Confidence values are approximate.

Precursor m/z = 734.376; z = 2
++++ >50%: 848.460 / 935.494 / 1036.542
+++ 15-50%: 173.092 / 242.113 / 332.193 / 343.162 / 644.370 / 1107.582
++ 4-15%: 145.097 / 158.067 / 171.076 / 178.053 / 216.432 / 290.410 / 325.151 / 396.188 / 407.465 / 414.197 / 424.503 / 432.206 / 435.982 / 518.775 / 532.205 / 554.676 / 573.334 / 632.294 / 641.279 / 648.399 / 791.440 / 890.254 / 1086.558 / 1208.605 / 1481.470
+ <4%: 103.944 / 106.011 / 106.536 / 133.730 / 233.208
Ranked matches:
  ATSTATSGFAGAIGQK, 99%
Molecular formula: C62H102N18O23
Monoisotopic mass: 1466.7365 Da
Bonds covered: 9 of 15
Assigned peaks: a_2 145.097; b_2 173.092; b_3-H2O 242.113; y_3 332.193; b_4-H2O 343.162; b_5-H2O 414.197; b_5 432.206; y_11++ 518.775; y_6 573.334; y_7 644.370; y_8 791.440; y_9 848.460; y_10 935.494; y_11 1036.542; y_12 1107.582

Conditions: The material is from Homo sapiens. The sample: strain: HEK293; material: nuclear extract; extract: biotinylated RNA oligonucleotide pull-down. Cleaved with trypsin. Note that the instrument was Q Exactive. The software merged each recognised isotope cluster into one peak at charge 1.